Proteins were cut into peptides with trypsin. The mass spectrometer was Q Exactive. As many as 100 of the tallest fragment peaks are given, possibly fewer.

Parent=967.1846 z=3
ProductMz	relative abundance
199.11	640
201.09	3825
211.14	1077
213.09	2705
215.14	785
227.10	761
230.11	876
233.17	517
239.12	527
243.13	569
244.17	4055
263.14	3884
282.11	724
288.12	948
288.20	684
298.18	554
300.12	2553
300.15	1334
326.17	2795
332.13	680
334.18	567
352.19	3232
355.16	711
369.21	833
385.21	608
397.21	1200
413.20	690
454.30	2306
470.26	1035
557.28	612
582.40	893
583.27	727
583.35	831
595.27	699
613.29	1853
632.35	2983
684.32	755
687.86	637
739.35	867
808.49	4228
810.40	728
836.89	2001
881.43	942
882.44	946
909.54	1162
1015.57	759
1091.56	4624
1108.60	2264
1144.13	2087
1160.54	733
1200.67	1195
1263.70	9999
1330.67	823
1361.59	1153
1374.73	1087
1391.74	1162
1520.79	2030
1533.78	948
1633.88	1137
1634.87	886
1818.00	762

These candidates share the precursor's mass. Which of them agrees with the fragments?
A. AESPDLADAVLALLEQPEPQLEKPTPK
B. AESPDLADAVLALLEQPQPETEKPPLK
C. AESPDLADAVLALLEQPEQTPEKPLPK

Selected: C, AESPDLADAVLALLEQPEQTPEKPLPK. b and y ions matched in the spectrum: 15 for A, 16 for B and 19 for C.

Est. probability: 0.99
Peak assignments:
199.11	int TP
201.09	b2
211.14	int PL
213.09	int PD
215.14	int LE-CO
227.10	int PE
230.11	int QT
243.13	int LE
244.17	y2
282.11	int SPD-H2O
288.12	b3
300.12	int SPD
326.17	int PDL
355.16	int EQP
397.21	int PDLA
413.20	int SPDL
454.30	y4
582.40	y5
595.27	b6-H2O
613.29	b6
632.35	y11++
684.32	b7
687.86	y12-NH3++
808.49	y7
909.54	y8
1015.57	y18++
1108.60	y20++
1144.13	y21++
1200.67	y22++
1263.70	y11
1374.73	y12-NH3
1391.74	y12
1520.79	y13
1633.88	y14
1818.00	y16